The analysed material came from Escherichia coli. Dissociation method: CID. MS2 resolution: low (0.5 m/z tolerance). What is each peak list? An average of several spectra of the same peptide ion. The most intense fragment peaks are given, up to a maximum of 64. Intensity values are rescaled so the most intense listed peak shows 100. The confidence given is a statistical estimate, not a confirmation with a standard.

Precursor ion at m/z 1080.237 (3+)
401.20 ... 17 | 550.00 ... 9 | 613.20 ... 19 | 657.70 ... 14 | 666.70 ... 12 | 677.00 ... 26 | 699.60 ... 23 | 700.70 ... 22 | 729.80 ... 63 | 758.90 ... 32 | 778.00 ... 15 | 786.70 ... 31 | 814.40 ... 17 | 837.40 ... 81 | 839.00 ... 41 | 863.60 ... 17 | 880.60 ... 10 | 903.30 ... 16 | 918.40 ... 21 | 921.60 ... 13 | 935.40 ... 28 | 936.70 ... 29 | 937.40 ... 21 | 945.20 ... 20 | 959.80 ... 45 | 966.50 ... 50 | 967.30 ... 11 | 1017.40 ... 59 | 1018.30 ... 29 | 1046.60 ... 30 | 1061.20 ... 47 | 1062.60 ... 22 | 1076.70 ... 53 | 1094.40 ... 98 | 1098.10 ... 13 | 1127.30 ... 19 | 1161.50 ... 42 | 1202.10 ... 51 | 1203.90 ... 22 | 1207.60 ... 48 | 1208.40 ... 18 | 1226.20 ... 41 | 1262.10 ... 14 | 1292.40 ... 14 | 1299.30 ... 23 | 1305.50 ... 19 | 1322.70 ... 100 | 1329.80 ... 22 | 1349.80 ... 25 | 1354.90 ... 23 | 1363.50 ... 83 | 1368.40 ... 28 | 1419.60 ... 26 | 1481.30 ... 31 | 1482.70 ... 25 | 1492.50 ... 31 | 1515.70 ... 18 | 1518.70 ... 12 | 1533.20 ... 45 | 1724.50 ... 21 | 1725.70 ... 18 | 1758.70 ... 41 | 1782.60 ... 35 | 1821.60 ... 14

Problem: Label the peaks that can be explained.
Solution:
y3+ +LIR: 401.20
y7+: 837.40
y8+ +E: 966.50
y9+ +Q: 1094.40
y10+ +L: 1207.60
y12++ +HN: 729.80
y13+ +G: 1515.70
y16+ +GGE: 1758.70
y17++ +I: 936.70
y19++ +SY: 1061.20
y21++ +VT: 1161.50
y22++ +E: 1226.20
y27++: 1492.50
b18++: 959.80
b25++: 1363.50
b26++ +I: 1419.60
b28++ +LI: 1533.20
y5+ or a6+: 613.20
y10+ iso1: 1208.40

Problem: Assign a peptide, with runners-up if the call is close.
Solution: VRLTNGFEVTSYIGGEGHNLQEHSVILIR
How sure: 0.99
Competing matches: none

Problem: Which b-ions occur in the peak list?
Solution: b18, b25, b26 and b28.